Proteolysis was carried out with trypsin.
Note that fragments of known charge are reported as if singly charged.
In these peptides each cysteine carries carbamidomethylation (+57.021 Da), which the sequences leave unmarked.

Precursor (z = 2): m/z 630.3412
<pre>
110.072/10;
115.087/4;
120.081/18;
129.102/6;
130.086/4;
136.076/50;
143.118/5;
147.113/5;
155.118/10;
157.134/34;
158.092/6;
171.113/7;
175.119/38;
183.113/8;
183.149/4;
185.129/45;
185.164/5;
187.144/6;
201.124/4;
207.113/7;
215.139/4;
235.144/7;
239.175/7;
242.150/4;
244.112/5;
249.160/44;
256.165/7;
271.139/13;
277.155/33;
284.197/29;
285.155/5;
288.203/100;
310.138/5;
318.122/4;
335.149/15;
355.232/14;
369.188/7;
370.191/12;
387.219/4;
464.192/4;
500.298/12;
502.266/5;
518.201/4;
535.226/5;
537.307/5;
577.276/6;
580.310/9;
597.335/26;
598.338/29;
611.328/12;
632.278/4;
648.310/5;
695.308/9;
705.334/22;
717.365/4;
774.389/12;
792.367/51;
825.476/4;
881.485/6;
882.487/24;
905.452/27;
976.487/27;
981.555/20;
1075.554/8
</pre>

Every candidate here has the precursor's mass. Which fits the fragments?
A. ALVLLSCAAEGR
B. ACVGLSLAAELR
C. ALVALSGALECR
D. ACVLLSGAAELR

Option C. Matched ions (b and y): 5 for A, 2 for B, 13 for C and 2 for D.

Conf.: 0.99
Peak labels: 157.134 (a2), 158.092 (y1-NH3), 175.119 (y1), 185.129 (b2), 242.150 (int. GAL), 284.197 (b3), 318.122 (y2-NH3), 335.149 (y2), 355.232 (b4), 464.192 (y3), 577.276 (y4), 648.310 (y5), 705.334 (y6), 792.367 (y7), 905.452 (y8), 976.487 (y9), 1075.554 (y10)